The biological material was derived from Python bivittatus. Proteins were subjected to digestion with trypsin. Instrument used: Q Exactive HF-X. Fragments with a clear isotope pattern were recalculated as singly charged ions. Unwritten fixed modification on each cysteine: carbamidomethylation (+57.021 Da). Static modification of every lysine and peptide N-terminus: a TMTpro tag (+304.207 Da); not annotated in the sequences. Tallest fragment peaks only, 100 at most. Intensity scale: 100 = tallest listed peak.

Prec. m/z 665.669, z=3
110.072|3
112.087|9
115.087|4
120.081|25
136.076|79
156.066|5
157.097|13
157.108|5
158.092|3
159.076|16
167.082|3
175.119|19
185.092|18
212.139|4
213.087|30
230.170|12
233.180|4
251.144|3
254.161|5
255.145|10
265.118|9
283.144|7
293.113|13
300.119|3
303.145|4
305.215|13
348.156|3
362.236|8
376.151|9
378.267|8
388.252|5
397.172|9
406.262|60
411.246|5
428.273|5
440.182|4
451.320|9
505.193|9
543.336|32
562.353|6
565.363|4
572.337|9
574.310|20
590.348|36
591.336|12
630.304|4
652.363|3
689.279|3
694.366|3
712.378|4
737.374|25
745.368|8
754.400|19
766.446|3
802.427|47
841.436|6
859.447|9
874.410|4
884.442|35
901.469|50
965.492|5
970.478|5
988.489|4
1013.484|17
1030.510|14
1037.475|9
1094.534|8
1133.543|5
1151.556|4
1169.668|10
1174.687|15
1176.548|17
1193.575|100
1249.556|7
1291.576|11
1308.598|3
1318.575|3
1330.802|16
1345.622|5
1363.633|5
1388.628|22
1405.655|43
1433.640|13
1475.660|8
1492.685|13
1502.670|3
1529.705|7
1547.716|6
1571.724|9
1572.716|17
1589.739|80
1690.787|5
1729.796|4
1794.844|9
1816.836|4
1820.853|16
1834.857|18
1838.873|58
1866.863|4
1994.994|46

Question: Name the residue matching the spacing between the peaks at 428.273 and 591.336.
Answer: Gap: 163.063 | Match: tyrosine (Y) | Residue mass: 163.063

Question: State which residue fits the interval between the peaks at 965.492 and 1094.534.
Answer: Delta = 129.042; match: glutamate (E) (residue mass 129.043).

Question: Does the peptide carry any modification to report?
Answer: None to report.

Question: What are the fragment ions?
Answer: y1 +R at 175.119; y3 +RP at 428.273; y4 +Y at 591.336; y5 +Y at 754.400; y6 +F at 901.469; y7 +E at 1030.510; y8 +Y at 1193.575; y9 +D at 1308.598; y10 +P at 1405.655; y11 +S at 1492.685; y12 +P at 1589.739; b1 +T at 406.262; b3 +PS at 590.348; b5 +PD at 802.427; b6 +Y at 965.492; b7 +E at 1094.534; y1-H2O at 157.108; y1-NH3 at 158.092; y2-H2O at 254.161; y2-NH3 at 255.145; y3-NH3 at 411.246; y4-NH3 at 574.310; y5-NH3 at 737.374; y6-NH3 at 884.442; y7-NH3 at 1013.484; y8-NH3 at 1176.548; y9-NH3 at 1291.576; y10-NH3 at 1388.628; y11-NH3 at 1475.660; y12-H2O at 1571.724; y12-NH3 at 1572.716; b3-H2O at 572.337; a1 at 378.267; a3 at 562.353; prec at 1994.994; internal PS-CO at 157.097; internal PS-H2O at 167.082; internal PS at 185.092; internal PD at 213.087; internal YE-CO at 265.118; internal YE at 293.113; internal SPD at 300.119; internal PDY at 376.151; internal PSPD at 397.172; internal YEF at 440.182; internal PDYE at 505.193; internal FYYR at 630.304; internal PSPDYE at 689.279; imm. R-NH3 at 112.087; imm. F at 120.081; imm. Y at 136.076; intact tag at 305.215

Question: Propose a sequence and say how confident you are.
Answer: TPSPDYEFYYRPR, very high, 99%

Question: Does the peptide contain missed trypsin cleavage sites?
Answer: None were missed.

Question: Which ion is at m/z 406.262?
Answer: For m/z 406.262, the assignment is b1: the first residue (T), charge 1+.

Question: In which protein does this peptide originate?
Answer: Titin (TTN, A0A9F5I8Y1), residues 31365 to 31377.

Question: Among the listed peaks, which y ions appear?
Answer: y1, y3, y4, y5, y6, y7, y8, y9, y10, y11 and y12.